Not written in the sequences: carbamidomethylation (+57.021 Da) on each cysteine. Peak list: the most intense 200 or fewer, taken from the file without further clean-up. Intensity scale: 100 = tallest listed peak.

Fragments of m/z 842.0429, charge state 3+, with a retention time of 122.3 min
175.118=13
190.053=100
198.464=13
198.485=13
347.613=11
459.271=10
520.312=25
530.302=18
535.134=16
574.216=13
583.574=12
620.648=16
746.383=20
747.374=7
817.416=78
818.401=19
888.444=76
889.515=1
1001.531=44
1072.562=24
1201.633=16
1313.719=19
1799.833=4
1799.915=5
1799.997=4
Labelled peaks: [(175.118, "y1+ +R"), (459.271, "y5+"), (530.302, "y6+ +A"), (746.383, "y8+ +SE"), (817.416, "y9+ +A"), (888.444, "y10+ +A"), (1001.531, "y11+ +L"), (1072.562, "y12+ +A"), (1313.719, "y14+ +LQ"), (190.053, "b1+ +[Acetyl]-M[Oxidation]"), (535.134, "b4+ +DDD")]
Call: [Acetyl]-M[Oxidation]DDDFDDADLLQALAASEAAAAAR (90%)
Formula: C104H162N28O43S
Monoisotopic mass: 2523.1071 Da
Precursor mass error: -0.1 ppm
Species: Sordaria macrospora
Order taken from the database: F5-L10, L11-Q12, S17-E18

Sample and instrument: The sample material stems from Sordaria macrospora. The sample: strain: R19027 (wild type); genotype: wild type; genome: PRJNA391581; material: mycelium; time: 7 days; medium: BMM liquid medium; method: trypsin digestion, pH 8. The proteins were cleaved with trypsin.